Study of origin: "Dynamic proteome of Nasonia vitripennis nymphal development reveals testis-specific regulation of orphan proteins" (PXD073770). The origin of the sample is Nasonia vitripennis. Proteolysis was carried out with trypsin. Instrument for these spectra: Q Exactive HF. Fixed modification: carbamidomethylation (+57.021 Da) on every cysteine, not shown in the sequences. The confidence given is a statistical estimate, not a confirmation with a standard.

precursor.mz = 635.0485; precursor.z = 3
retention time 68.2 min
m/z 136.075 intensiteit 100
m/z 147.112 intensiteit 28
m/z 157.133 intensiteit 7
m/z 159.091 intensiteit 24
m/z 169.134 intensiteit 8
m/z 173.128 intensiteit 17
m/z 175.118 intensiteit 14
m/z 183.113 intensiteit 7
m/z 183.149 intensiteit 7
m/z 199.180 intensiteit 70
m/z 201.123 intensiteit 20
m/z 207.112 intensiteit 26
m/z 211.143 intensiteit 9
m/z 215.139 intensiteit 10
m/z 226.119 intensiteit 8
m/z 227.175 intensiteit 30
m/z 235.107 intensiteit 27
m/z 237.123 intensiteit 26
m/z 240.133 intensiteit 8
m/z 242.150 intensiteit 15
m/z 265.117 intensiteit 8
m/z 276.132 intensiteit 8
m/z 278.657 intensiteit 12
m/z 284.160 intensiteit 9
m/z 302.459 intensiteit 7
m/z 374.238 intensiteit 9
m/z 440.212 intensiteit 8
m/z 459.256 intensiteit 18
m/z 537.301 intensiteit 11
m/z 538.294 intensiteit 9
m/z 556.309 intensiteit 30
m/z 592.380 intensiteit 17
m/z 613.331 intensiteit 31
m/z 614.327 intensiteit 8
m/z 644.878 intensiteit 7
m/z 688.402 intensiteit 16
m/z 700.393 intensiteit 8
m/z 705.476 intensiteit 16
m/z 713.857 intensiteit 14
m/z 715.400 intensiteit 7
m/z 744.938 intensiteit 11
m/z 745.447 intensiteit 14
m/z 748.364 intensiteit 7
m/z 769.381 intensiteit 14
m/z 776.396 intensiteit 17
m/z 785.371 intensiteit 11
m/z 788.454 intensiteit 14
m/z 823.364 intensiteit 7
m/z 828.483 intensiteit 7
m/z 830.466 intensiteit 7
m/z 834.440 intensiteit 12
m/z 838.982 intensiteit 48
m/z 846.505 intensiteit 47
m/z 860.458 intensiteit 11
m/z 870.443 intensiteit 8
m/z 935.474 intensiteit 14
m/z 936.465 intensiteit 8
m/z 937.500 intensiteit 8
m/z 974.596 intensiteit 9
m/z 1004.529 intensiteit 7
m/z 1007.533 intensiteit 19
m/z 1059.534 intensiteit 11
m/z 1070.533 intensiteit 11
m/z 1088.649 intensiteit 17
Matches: {"LLTSLSSINKPLVYGGIK": 0.99}
Elemental formula: C88H151N21O25; Theoretical neutral mass: 1902.1190 Da; Backbone bonds with an ion: 11 of 17; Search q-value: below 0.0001; Measured neutral mass: 1902.124 Da; Order not fixed by the main ion series: S7-I8, P11-V13, G15-I17
Peak annotations: y1 (147.112) | y4 (374.238) | y5 (537.301) | y8 (846.505) | y9 (974.596) | y10 (1088.649) | y12(2+) (644.878) | y13(2+) (688.402) | y14(2+) (744.938) | y15(2+) (788.454) | y16(2+) (838.982) | b2 (227.175) | y16-17(2+) (830.466) | a2 (199.180) | internal SL-28 (173.128) | internal SL-18 (183.113) | internal PL-28 (183.149) | internal SL (201.123) | internal PL (211.143) | internal LT (215.139) | immonium Y (136.075) | y14(2+) M+1 (745.447)